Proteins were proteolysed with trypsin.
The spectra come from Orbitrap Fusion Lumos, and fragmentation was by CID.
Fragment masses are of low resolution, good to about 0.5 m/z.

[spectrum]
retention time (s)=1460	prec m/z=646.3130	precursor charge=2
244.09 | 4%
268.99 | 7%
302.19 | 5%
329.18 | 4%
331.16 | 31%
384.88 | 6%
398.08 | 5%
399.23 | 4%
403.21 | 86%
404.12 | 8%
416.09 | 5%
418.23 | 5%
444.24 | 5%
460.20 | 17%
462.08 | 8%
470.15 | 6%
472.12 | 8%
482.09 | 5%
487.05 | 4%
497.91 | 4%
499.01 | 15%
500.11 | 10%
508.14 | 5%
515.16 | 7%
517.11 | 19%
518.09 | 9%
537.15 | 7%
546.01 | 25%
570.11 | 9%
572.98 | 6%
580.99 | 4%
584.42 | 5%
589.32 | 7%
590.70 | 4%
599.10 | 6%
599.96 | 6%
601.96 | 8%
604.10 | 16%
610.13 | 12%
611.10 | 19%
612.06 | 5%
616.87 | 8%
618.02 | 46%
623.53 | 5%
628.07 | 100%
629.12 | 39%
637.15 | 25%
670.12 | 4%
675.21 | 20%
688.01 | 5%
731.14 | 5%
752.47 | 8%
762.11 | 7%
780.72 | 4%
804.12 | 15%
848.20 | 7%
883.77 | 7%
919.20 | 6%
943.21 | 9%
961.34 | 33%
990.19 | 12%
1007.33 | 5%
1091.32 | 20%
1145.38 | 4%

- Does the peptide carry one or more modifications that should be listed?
  The answer is no.

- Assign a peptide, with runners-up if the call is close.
  SLTWEASGEPSK [99%]

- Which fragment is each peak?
  302.19 [b3+] | 331.16 [y3+] | 460.20 [y4+] | 470.15 [b4-H2O+] | 499.01 [y5-H2O+] | 517.11 [y5+] | 518.09 [y5+ isotope] | 546.01 [y10++] | 599.10 [b5-H2O+] | 604.10 [y6+] | 637.15 [parent-H2O++] | 670.12 [b6-H2O+] | 675.21 [y7+] | 804.12 [y8+] | 943.21 [b9-H2O+] | 961.34 [b9+] | 990.19 [y9+] | 1091.32 [y10+] | 1145.38 [b11+]

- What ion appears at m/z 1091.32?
  The identity of the m/z 1091.32 peak is y10+: the last 10 residues (TWEASGEPSK), charge 1+.

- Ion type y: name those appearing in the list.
  y3, y4, y5, y6, y7, y8, y9 and y10.